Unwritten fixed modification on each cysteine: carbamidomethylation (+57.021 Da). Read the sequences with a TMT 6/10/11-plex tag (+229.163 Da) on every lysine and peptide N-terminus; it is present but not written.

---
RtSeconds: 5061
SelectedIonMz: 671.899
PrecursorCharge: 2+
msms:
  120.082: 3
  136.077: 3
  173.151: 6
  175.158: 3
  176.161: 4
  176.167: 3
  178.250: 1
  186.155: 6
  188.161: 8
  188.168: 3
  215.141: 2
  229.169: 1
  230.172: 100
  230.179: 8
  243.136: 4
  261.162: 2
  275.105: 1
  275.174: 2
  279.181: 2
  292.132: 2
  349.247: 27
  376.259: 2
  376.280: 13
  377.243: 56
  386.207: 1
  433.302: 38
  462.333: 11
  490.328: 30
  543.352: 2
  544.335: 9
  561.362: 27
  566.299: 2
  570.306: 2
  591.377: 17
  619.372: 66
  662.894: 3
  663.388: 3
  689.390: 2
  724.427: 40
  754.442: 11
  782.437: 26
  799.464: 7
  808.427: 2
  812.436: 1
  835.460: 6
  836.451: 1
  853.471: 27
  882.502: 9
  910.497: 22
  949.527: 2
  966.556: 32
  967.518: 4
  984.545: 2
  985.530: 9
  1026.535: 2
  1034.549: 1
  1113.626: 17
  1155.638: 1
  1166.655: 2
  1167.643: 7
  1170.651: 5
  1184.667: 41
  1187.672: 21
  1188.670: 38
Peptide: FLEYQGK
Probability correct: 0.99
Not ruled out: none in contention
Matched intensity: 73% | Source protein: Succinate--CoA ligase (ADP-forming) (Dhaf_3089, B8G051) | Precursor neutral mass: 1341.783 Da | Residues the ladder does not order: none
Peak assignments:
120.082 → immonium F
136.077 → immonium Y
215.141 → internal-LE-CO
230.172 → cleaved tag
243.136 → internal-LE
292.132 → internal-YQ
349.247 → a1
376.280 → y1
377.243 → b1
433.302 → y2
462.333 → a2
490.328 → b2
543.352 → y3-H2O
544.335 → y3-NH3
561.362 → y3
591.377 → a3
619.372 → b3
662.894 → p-H2O++
663.388 → p-NH3++
724.427 → y4
754.442 → a4
782.437 → b4
835.460 → y5-H2O
836.451 → y5-NH3
853.471 → y5
882.502 → a5
910.497 → b5
949.527 → y6-NH3
966.556 → y6
967.518 → b6

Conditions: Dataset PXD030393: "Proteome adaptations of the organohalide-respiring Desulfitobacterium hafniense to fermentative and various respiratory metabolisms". Taxon: Desulfitobacterium hafniense DCB-2. Conditions of this sample: strain: DCB-2; material: cells; extract: OFF-Gel peptide fraction; fraction: 06. Proteolysis was carried out with trypsin. Acquired on Orbitrap Fusion Lumos with HCD.